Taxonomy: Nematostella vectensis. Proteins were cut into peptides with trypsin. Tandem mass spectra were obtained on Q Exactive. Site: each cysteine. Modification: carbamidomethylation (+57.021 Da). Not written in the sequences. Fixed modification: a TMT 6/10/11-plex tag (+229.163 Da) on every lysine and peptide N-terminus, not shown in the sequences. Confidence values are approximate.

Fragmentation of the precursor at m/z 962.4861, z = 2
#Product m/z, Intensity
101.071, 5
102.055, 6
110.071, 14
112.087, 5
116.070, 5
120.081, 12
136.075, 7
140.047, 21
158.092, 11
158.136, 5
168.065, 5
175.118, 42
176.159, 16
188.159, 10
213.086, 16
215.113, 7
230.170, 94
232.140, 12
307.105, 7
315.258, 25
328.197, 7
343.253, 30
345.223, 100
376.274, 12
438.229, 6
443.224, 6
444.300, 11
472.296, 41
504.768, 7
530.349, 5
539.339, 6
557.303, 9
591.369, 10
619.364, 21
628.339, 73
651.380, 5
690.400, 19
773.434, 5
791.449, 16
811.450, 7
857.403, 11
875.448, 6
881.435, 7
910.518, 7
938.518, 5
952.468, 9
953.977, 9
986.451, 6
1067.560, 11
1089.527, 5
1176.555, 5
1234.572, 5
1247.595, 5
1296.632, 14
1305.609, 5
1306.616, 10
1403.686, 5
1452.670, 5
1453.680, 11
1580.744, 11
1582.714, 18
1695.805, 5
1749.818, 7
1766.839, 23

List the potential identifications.
IEFATFQ[+0.9840]GGDAPDIGR
P(correct): 99%

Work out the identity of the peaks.
imm. E at 102.055; imm. R-NH3 at 112.087; imm. F at 120.081; y1-NH3 at 158.092; y1 at 175.118; internal PD at 213.086; y2-NH3 at 215.113; tag ion at 230.170; y2 at 232.140; a1 at 315.258; y3-NH3 at 328.197; b1 at 343.253; y3 at 345.223; y4-NH3 at 443.224; a2 at 444.300; b2 at 472.296; y5 at 557.303; a3 at 591.369; b3 at 619.364; y6 at 628.339; b4 at 690.400; b5-H2O at 773.434; b5 at 791.449; y9 at 857.403; a6 at 910.518; b6 at 938.518; prec-NH3 2+ at 953.977; y10 at 986.451; b7 at 1067.560; y12 at 1234.572; b10 at 1296.632; y13 at 1305.609; y14 at 1452.670